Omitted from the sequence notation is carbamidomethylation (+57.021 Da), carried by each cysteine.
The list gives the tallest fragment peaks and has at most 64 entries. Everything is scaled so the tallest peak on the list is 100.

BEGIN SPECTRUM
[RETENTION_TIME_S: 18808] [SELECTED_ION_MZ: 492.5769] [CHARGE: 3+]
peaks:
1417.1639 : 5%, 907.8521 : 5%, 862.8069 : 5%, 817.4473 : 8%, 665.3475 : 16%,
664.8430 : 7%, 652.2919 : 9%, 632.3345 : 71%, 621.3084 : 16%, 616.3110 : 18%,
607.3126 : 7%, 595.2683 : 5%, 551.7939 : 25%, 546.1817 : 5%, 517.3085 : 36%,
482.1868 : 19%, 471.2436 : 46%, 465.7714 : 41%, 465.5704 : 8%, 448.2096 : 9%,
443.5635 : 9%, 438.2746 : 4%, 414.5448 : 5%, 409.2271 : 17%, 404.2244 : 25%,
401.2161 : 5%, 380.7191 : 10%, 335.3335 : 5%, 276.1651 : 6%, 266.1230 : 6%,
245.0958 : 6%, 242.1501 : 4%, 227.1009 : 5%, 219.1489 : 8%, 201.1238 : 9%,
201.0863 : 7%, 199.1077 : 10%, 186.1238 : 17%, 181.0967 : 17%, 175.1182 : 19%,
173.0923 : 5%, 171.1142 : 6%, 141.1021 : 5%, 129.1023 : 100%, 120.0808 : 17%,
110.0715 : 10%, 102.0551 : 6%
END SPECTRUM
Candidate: M[Oxidation]PEGDLGKDIQTR [0.99]
Molecular formula: C60H102N18O23S | Theoretical neutral mass: 1474.7086 Da | Precursor error: +0.2 ppm | Share of listed intensity explained: 65% | Order not fixed by the main ion series: G4-D5
Ion assignments:
y1: 175.12
y2: 276.17
y3: 404.22
y4: 517.31
y5: 632.33
y6++: 380.72
y7: 817.45
y7++: 409.23
y8++: 465.77
y10++: 551.79
y11++: 616.31
y12++: 664.84
y12+++: 443.56
b2: 245.10
b5: 546.18
y11-H2O++: 607.31
b2-CH4SO: 181.10
b5-CH4SO: 482.19
b6-CH4SO: 595.27
b7-CH4SO: 652.29
prec-CH4SO+++: 471.24
int. LG: 171.11
int. GK: 186.12
int. PE-CO: 199.11
int. PE: 227.10
int. IQ: 242.15
immonium E: 102.06

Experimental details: Derived from Trichoplax sp. H2. Sample conditions: material: whole animals. Proteolysis: trypsin. Mass spectrometer: Q Exactive. Fragmentation method: HCD.